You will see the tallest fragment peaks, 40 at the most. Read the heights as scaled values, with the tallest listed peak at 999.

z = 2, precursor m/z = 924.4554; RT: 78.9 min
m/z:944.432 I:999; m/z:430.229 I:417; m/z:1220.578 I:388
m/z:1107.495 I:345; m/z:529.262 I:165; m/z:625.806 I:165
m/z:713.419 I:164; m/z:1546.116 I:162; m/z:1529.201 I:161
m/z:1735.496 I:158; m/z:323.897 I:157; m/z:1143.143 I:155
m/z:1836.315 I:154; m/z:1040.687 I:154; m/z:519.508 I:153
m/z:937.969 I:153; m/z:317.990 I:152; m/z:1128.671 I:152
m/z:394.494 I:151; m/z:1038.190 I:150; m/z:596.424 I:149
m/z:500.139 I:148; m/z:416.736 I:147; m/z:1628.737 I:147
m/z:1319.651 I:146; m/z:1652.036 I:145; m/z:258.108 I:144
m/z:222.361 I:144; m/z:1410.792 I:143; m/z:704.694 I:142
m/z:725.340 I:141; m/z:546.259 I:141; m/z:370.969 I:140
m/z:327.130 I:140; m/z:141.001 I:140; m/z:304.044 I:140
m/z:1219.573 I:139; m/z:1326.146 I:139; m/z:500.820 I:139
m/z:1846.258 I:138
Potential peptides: {"AEGISAVLYPNDSTPEGK": 0.90}
Theoretical neutral mass: 1846.8949 Da; Precursor mass error: +0.7 ppm; Explained intensity: 37%; Protein: Alpha-1,4 glucan phosphorylase (PHOA, Q2VA40); Protein's organism: Chlamydomonas reinhardtii; Neutral mass: 1846.896 Da
Peak labels:
m/z:944.432 I:999 assignment:y9; m/z:430.229 I:417 assignment:y4; m/z:1220.578 I:388 assignment:y11
m/z:1107.495 I:345 assignment:y10; m/z:529.262 I:165 assignment:b6; m/z:625.806 I:165 assignment:?
m/z:713.419 I:164 assignment:?; m/z:1546.116 I:162 assignment:?; m/z:1529.201 I:161 assignment:?
m/z:1735.496 I:158 assignment:?; m/z:323.897 I:157 assignment:?; m/z:1143.143 I:155 assignment:?
m/z:1836.315 I:154 assignment:?; m/z:1040.687 I:154 assignment:?; m/z:519.508 I:153 assignment:?
m/z:937.969 I:153 assignment:?; m/z:317.990 I:152 assignment:?; m/z:1128.671 I:152 assignment:?
m/z:394.494 I:151 assignment:?; m/z:1038.190 I:150 assignment:?; m/z:596.424 I:149 assignment:?
m/z:500.139 I:148 assignment:?; m/z:416.736 I:147 assignment:?; m/z:1628.737 I:147 assignment:?
m/z:1319.651 I:146 assignment:y12; m/z:1652.036 I:145 assignment:?; m/z:258.108 I:144 assignment:b3
m/z:222.361 I:144 assignment:?; m/z:1410.792 I:143 assignment:?; m/z:704.694 I:142 assignment:?
m/z:725.340 I:141 assignment:?; m/z:546.259 I:141 assignment:?; m/z:370.969 I:140 assignment:?
m/z:327.130 I:140 assignment:PND internal; m/z:141.001 I:140 assignment:?; m/z:304.044 I:140 assignment:?
m/z:1219.573 I:139 assignment:?; m/z:1326.146 I:139 assignment:?; m/z:500.820 I:139 assignment:?
m/z:1846.258 I:138 assignment:?

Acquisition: The biological material was derived from Chlamydomonas reinhardtii. The sample: material: soluble secretome of mating gametes; extract: SDS-PAGE gel slice, tryptic digest. Cleaved with trypsin. Measurements were performed with Orbitrap Fusion as the instrument.